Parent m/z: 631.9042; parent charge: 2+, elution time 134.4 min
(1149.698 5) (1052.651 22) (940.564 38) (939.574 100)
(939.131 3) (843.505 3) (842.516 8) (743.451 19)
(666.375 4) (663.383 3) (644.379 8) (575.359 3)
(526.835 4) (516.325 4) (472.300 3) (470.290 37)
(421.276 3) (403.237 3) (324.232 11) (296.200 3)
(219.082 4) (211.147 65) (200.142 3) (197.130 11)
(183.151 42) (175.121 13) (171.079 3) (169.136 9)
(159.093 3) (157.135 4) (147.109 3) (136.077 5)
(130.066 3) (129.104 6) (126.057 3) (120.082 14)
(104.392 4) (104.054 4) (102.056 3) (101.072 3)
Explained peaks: 175.121 y1 +R, 403.237 y3 +LD, 516.325 y4 +L, 644.379 y5 +Q, 743.451 y6 +V, 842.516 y7 +V, 939.574 y8 +P, 470.290 y8^2, 1052.651 y9 +L, 526.835 y9^2, 1149.698 y10 +P, 575.359 y10^2, 211.147 b2 +LP, 324.232 b3 +L, 183.151 a2, 169.136 PV-CO internal, 197.130 PV internal, 296.200 PVV internal, 101.072 imm(Q)
Sequences that fit: {"LPLPVVQLLDR": "99%"}
Mods: none; Molecular formula: C59H103N15O15; Monoisotopic mass: 1261.7758 Da; Share of listed intensity explained: 76%; From protein: All-trans-retinol 13,14-reductase (RETSAT, Q6NUM9); Residues the ladder does not order: L9-D10

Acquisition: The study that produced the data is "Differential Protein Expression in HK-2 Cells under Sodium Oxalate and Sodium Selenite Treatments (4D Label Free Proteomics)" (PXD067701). Organism: Homo sapiens. Conditions of this sample: strain: HK-2; material: cells. The peptides come from proteins digested with trypsin. Acquired on Q Exactive with HCD.